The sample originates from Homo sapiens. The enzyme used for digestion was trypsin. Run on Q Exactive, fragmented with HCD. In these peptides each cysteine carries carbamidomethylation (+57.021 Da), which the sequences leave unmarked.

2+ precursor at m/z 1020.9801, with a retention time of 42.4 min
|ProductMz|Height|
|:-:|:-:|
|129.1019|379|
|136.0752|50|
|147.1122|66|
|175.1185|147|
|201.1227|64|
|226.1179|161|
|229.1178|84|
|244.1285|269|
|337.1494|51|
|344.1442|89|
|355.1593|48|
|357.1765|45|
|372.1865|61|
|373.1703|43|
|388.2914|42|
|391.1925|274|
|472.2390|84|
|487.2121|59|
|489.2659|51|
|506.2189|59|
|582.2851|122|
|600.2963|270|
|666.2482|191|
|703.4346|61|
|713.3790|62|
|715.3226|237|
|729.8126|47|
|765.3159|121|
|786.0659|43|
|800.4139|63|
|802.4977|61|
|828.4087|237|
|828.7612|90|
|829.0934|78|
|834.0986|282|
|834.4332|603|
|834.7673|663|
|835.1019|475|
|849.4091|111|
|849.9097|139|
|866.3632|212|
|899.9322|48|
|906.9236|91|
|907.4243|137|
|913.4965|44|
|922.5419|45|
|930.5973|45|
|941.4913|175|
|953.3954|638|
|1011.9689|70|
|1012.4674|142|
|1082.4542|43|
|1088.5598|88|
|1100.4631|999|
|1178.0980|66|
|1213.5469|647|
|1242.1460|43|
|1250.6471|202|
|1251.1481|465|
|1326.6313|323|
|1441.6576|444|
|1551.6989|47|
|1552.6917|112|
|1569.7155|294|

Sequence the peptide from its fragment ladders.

Precursor: m/z 1020.9801; charge: 2+; neutral mass: 2039.946 Da.

From a start of water plus a proton (19.018), the y ions read from the C-terminal end:
y1 175.1185: +156.1007 = R
y3 391.1925: +216.0740 = a mass that would fit D + T, or E + S
y4 506.2189: +115.0264 = D
y5 666.2482: +160.0293 = C(+57.02)
y6 765.3159: +99.0677 = V
y7 866.3632: +101.0473 = T
y8 953.3954: +87.0322 = S
y9 1100.4631: +147.0677 = F
y10 1213.5469: +113.0838 = L/I
y11 1326.6313: +113.0844 = L/I
y12 1441.6576: +115.0263 = D
y13 1569.7155: +128.0579 = Q
Delta mass, final y ion to intact peptide (MH+): 471.24 = unidentified residues

Starting from a proton (1.007), the b series reads from the N-terminus:
b2 229.1178: +228.1105 = a mass that would fit D + L/I, or E + V, or M + P
b3 344.1442: +115.0264 = D
b4 472.2390: +128.0948 = K
b5 600.2963: +128.0573 = Q
b6 715.3226: +115.0263 = D
b7 828.4087: +113.0861 = L/I
b8 941.4913: +113.0826 = L/I
b9 1088.5598: +147.0685 = F

What the steps support is [228.1105 Da]DKQDLLFSTVCD[216.0740 Da]R; they leave the rest open. I and L are not distinguished.

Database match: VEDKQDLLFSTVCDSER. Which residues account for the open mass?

The gap of 228.1105 is VE, calculated 228.111.
The gap of 216.0740 is SE, calculated 216.075.
Peptide mass: 2039.947 Da (calculated).

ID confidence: secure
Annotated peaks: 175.1185 y1 | 201.1227 a2 | 229.1178 b2 | 244.1285 internal-DK | 344.1442 b3 | 355.1593 internal-EDK-H2O | 357.1765 internal-QDL | 372.1865 internal-DKQ | 373.1703 internal-EDK | 391.1925 y3 | 472.2390 b4 | 487.2121 internal-DKQD | 489.2659 internal-DLLF | 506.2189 y4 | 582.2851 b5-H2O | 600.2963 b5 | 666.2482 y5 | 715.3226 b6 | 765.3159 y6 | 800.4139 a7 | 828.4087 b7 | 849.4091 y14^2 | 849.9097 y14^2 13C | 866.3632 y7 | 906.9236 y15^2 | 907.4243 y15^2 13C | 913.4965 a8 | 941.4913 b8 | 953.3954 y8 | 1011.9689 parent-H2O^2 | 1012.4674 parent-NH3^2 | 1082.4542 y9-H2O | 1088.5598 b9 | 1100.4631 y9 | 1213.5469 y10 | 1326.6313 y11 | 1441.6576 y12 | 1551.6989 y13-H2O | 1552.6917 y13-NH3 | 1569.7155 y13